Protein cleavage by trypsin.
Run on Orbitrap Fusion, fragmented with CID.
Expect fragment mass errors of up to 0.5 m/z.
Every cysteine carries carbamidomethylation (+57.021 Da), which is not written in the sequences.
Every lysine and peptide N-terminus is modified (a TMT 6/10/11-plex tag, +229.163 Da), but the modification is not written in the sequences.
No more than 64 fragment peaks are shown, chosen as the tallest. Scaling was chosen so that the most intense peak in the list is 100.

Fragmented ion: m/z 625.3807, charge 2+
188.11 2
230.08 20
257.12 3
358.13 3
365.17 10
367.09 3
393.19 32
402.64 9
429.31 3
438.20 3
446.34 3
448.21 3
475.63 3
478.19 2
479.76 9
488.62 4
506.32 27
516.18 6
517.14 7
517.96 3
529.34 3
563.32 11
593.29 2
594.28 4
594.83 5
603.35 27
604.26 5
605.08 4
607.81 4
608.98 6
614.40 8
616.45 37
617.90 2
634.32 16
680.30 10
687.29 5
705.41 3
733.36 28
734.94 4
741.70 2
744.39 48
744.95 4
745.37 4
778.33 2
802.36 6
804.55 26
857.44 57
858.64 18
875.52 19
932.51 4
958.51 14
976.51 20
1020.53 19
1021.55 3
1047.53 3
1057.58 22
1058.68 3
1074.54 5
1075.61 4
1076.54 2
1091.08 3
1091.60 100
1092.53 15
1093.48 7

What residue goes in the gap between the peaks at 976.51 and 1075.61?
gap=99.10; residue=valine (V); residue mass=99.07

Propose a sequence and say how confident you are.
#1 YLGAVAATVR [99%]

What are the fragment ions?
y9 857.44
y8 744.39
b1 393.19
b5 733.36
b2 506.32
b6 804.55
b9-H2O 1057.58
b8 976.51
b7 875.52
b4 634.32
b8-H2O 958.51
b3 563.32
a1 365.17
y7 687.29
b9 1075.61
y4 446.34
y2-NH3 257.12
y3-NH3 358.13
a5 705.41
b9-H2O isotope 1058.68
a2 478.19
b9 isotope 1076.54

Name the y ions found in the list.
y4, y7, y8 and y9.